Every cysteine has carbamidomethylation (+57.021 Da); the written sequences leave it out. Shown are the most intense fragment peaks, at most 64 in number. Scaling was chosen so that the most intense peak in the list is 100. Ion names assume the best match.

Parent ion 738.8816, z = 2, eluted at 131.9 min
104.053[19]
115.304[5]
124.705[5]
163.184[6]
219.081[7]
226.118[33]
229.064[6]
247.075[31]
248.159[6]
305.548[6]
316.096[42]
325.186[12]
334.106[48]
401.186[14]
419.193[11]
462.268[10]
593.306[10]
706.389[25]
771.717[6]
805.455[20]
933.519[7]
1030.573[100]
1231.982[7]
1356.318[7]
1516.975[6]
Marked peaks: 462.27 (y4), 593.31 (y5), 706.39 (y6), 805.46 (y7), 933.52 (y8), 1030.57 (y9), 247.08 (b2), 334.11 (b3), 229.06 (b2-18), 316.10 (b3-18), 219.08 (a2), 226.12 (int. PQ), 325.19 (int. PQV), 419.19 (int. MSVT), 104.05 (imm. M)
Suggested sequence: MDSLPQVLMSVTR
Reliability: 0.99
Modified residues: none; Elemental formula: C62H109N17O20S2; Backbone bonds with an ion: 8 of 12; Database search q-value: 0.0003; Organism: Chlamydomonas reinhardtii; Observed mass: 1475.749 Da; Residues whose order the peaks leave open: M1-D2, S10-R13

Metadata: Sample: Chlamydomonas reinhardtii. Peptides were produced with trypsin as the protease. Tandem mass spectra were obtained on Q Exactive.